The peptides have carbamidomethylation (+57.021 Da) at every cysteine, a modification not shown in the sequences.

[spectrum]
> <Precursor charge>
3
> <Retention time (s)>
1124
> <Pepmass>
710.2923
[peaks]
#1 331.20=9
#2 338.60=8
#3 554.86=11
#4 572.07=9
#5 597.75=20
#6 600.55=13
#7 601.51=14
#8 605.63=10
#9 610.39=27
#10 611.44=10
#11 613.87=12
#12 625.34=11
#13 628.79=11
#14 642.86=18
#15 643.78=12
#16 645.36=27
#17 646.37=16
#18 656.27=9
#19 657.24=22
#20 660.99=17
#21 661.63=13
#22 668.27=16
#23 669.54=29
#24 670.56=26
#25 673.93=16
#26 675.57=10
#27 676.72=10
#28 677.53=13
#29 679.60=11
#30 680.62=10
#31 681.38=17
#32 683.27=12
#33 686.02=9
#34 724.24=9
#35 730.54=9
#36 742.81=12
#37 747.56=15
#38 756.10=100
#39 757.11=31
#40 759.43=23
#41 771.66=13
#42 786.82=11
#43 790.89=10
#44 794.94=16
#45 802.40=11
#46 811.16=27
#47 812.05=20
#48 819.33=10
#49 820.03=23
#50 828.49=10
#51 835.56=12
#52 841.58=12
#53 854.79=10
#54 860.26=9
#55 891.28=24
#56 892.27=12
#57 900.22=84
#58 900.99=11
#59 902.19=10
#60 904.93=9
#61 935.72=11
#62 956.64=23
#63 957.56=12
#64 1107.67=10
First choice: CGICQGDGSSCTHVTGNYR
Probability: 0.99
Not ruled out: nothing close
Mods: only the fixed ones; Precursor mass error: +1.4 ppm; Bonds covered: 6 of 18; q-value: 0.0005; From protein: ADAMTS-like protein 2 (ADAMTSL2, Q86TH1); Location: 203-221; Protein's organism: Homo sapiens; Neutral mass: 2127.855 Da; Order taken from the database: C1-G2, G6-S9, S10-V14, T15-R19
Annotated peaks: [(331.20, "b3"), (597.75, "y10^2"), (610.39, "y5"), (611.44, "y5 iso1"), (756.10, "y14^2"), (820.03, "y15^2"), (900.22, "y16^2"), (956.64, "y17^2")]

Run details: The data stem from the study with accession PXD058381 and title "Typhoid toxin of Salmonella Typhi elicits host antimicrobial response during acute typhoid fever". Species sampled: Homo sapiens. Enzyme: trypsin. These are CID spectra acquired on LTQ Orbitrap Elite. Fragment tolerance: 0.5 m/z.